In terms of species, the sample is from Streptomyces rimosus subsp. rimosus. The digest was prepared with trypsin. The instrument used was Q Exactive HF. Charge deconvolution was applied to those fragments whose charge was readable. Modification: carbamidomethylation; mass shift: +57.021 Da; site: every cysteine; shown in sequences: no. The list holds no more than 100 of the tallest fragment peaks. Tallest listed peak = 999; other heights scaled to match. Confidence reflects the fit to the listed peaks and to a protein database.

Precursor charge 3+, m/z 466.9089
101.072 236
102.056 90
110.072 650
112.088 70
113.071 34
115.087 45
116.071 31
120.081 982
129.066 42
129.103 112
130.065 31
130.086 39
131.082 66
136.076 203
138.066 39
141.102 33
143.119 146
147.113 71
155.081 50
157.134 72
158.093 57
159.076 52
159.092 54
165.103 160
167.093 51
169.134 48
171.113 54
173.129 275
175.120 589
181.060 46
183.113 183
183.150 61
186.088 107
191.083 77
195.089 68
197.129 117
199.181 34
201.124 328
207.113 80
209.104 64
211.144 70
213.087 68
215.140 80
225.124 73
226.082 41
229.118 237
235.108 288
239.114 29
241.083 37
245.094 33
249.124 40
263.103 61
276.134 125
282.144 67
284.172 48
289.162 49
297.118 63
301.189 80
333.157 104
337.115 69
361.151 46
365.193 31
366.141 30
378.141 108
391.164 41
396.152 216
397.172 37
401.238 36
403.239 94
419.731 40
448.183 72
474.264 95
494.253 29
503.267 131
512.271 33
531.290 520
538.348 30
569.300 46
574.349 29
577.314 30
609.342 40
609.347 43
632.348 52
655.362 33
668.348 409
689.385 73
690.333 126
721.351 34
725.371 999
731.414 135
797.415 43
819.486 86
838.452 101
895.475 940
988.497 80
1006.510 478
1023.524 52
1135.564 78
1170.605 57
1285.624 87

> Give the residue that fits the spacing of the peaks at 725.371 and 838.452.
The interval measures 113.081 and matches leucine or isoleucine (L/I), residue mass 113.084.

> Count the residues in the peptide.
It contains 13 residues.

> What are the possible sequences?
IDFQGIGHGALDR (0.99)

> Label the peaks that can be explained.
101.072 immonium Q, 110.072 immonium H, 112.088 immonium R-NH3, 120.081 immonium F, 129.066 int(GA), 143.119 int(GI-CO), 158.093 y1-NH3, 167.093 int(GH-CO), 171.113 int(GI), 175.120 y1, 186.088 int(QG), 195.089 int(GH), 201.124 a2, 229.118 b2, 235.108 int(DF-CO), 263.103 int(DF), 276.134 int(FQ), 333.157 int(FQG), 365.193 int(GIGH), 391.164 int(DFQ), 419.731 y8++, 448.183 int(DFQG), 474.264 y4, 503.267 y10-H2O++, 512.271 y10++, 531.290 y5, 668.348 y6, 725.371 y7, 838.452 y8, 895.475 y9, 1006.510 y10-NH3, 1023.524 y10, 1170.605 y11, 1285.624 y12

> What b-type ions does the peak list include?
b2.

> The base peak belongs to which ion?
The annotation at m/z 725.371 is y7, which stands for the last 7 residues (GHGALDR), charge 1+.